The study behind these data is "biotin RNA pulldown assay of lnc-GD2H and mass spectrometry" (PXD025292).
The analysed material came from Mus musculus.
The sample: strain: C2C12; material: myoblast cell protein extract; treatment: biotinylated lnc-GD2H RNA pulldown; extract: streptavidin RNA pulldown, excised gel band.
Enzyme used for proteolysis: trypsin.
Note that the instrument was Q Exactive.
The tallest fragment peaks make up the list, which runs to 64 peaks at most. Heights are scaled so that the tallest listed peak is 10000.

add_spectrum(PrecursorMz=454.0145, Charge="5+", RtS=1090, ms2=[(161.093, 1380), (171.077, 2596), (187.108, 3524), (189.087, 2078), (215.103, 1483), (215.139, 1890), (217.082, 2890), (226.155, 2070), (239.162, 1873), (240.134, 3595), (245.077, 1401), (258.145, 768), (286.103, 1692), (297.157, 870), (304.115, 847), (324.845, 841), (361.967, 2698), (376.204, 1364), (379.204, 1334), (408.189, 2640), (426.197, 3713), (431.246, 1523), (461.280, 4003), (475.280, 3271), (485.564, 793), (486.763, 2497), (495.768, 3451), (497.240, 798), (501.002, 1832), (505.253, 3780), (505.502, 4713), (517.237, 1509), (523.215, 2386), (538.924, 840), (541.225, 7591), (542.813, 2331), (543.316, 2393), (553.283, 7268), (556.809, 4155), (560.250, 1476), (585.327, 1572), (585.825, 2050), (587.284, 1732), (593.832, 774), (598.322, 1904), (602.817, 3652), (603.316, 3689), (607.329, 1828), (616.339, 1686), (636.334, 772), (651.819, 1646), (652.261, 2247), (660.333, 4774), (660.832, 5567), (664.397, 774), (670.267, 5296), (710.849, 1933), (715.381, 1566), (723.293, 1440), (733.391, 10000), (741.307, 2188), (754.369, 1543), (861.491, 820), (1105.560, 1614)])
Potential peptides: {"EGKEDEASTDVDEKPKETMK": "secure, 98%"}
PTMs: none
Formula: C92H152N24O40S
Share of listed intensity explained: 62%
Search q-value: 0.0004
Protein match: Monocarboxylate transporter 1 (Slc16a1, P53986)
Protein's organism: Mus musculus
Precursor neutral mass: 2265.036 Da
Residues whose order the peaks leave open: E1-A7, K16-E17, T18-K20
What each peak is: 733.391: y6+; 541.225: b5-H2O+; 553.283: y9++; 660.832: y11++ isotope; 670.267: b6-H2O+; 660.333: y11++; 426.197: b4-H2O+; 603.316: y10++ isotope; 602.817: y10++; 240.134: int(KE-H2O); 187.108: int(DV-CO); 495.768: y8++; 217.082: int(TD); 171.077: int(ST-H2O); 486.763: y8-H2O++; 741.307: b7-H2O+; 189.087: int(ST); 226.155: int(KP); 710.849: y12++; 587.284: int(PKETM); 286.103: int(STD-H2O); 651.819: y11-NH3++; 1105.560: y9+; 715.381: y6-H2O+; 754.369: y13++; 431.246: y7++; 215.103: int(DV); 245.077: int(ED); 161.093: int(ST-CO); 379.204: y3+; 297.157: b3-H2O+; 304.115: int(STD); 861.491: y7+; 636.334: y5+; 258.145: int(KE)